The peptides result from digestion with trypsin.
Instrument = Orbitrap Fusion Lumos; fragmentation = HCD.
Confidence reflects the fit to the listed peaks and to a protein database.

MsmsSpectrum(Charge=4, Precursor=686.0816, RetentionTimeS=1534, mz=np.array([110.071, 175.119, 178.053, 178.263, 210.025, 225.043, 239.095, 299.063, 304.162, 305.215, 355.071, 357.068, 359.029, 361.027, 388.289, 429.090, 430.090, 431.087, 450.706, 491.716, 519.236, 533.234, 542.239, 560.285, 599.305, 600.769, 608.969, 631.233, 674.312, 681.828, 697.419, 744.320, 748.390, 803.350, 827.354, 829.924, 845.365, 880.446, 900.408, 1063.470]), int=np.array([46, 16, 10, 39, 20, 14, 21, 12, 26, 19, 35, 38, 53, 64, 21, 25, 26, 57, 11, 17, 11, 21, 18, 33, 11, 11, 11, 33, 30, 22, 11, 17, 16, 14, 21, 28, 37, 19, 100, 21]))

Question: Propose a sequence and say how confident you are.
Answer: DDREDITHTYK(tmtpro)YPEGSPEER
How sure: 0.99

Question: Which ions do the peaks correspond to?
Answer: imm H (110.071); y1 (175.119); y2 (304.162); whole tag (305.215); y8^2+ (450.706); b8^2+ (491.716); b9-H2O^2+ (533.234); b9^2+ (542.239); b11^3+ (560.285); b5 (631.233); y6 (674.312); prec-NH3^4+ (681.828); int TYK(tmtpro) (697.419); b6 (744.320); y10^2+ (748.390); y7 (803.350); b7-H2O (827.354); y11^2+ (829.924); b7 (845.365); y12^2+ (880.446); y8 (900.408); y9 (1063.470)

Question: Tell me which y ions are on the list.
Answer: y1, y2, y6, y7, y8, y9, y10, y11 and y12.

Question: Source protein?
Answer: Protein-glutamine gamma-glutamyltransferase 2 (Tgm2, P21981), residues 434 to 453.

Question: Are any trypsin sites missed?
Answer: The enzyme failed to cut after R3 and K11, giving a count of 2.

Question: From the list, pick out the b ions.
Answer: b5, b6, b7, b8, b9 and b11.